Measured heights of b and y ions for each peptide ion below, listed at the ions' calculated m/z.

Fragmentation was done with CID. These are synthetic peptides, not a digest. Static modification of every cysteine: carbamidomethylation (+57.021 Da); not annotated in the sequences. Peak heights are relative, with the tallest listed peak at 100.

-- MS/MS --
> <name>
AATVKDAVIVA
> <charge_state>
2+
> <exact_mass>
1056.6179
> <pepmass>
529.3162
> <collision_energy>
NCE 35
      mass     Height      label
   189.123          7         y2
   302.207          2         y3
   435.258         15       b9²⁺
   458.279          2       y9²⁺
   471.293          7         b5
   472.313          2         y5
   484.792        100      b10²⁺
   657.357          2         b7
   715.435          1         y7
   756.425          8         b8
   869.509         41         b9

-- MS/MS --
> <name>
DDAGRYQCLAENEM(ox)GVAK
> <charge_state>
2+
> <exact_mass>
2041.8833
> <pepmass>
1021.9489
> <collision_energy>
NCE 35
      mass     Height      label
   374.240          2         y4
   521.275          5         y5
   650.318          2         y6
   761.815          5      b13²⁺
   764.361          7         y7
   806.343         10         b7
   863.843          2      b15²⁺
   893.403          5         y8
   906.922        100      y16²⁺
   948.896          5      b17²⁺
   964.440         44         y9
   966.373          5         b8
  1079.458         12         b9
  1150.495         12        b10
  1237.555          2        y11
  1279.537         15        b11
  1393.580          5        b12
  1522.623         10        b13
  1528.677          2        y13
  1825.748          5        b16

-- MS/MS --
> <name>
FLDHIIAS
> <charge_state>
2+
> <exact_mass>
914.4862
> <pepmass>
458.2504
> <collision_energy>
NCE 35
      mass     Height      label
   177.087         33         y2
   261.160          9         b2
   290.171          2         y3
   313.668          1       b5²⁺
   328.174          1       y6²⁺
   370.211          8       b6²⁺
   376.187          2         b3
   384.716          2       y7²⁺
   403.255          1         y4
   405.729         62       b7²⁺
   513.246          2         b4
   626.330         11         b5
   655.341         19         y6
   739.414        100         b6
   768.425          1         y7
   810.451         88         b7

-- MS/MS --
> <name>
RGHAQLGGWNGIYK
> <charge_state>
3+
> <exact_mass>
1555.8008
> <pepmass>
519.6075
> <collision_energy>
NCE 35
      mass     Height      label
   176.098          3       b3²⁺
   212.134          4       y3²⁺
   214.130          2         b2
   275.646        100       b5²⁺
   310.176         16         y2
   332.188         50       b6²⁺
   351.189         27         b3
   360.699         37       b7²⁺
   389.209         15       b8²⁺
   390.706          4       y6²⁺
   419.216          2       y7²⁺
   422.226         27         b4
   423.260          8         y3
   447.727          4       y8²⁺
   480.282          8         y4
   482.249          7       b9²⁺
   504.269         13       y9²⁺
   539.271          6      b10²⁺
   550.284         47         b5
   568.298         31      y10²⁺
   594.325         17         y5
   603.817          6      y11²⁺
   624.323         17      b12²⁺
   663.369          7         b6
   672.346          2      y12²⁺
   705.855          8      b13²⁺
   720.390          5         b7
   777.411          5         b8
   780.404         11         y6
   837.425         29         y7
   894.447         76         y8
  1007.531         26         y9

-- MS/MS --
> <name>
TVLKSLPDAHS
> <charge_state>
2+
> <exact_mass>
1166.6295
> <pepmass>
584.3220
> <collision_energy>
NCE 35
      mass     Height      label
   201.123         13         b2
   243.109         10         y2
   314.207         41         b3
   370.239          2       b7²⁺
   427.753          9       b8²⁺
   429.173          4         y4
   442.302         11         b4
   463.271          2       b9²⁺
   484.264         38       y9²⁺
   526.226         50         y5
   529.334          9         b5
   531.801        100      b10²⁺
   533.798          5      y10²⁺
   639.310         15         y6
   642.419         28         b6
   726.342         77         y7
   739.471          2         b7
   854.437         93         y8
   925.535         37         b9
   967.521         22         y9
  1062.594          2        b10

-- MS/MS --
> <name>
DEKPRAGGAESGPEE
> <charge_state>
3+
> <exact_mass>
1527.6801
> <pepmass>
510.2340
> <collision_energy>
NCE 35
      mass     Height      label
   148.060          5         y1
   374.156          4         y3
   549.762          3      b11²⁺
   578.765         33      y12²⁺
   626.799          7      b13²⁺
   691.321        100      b14²⁺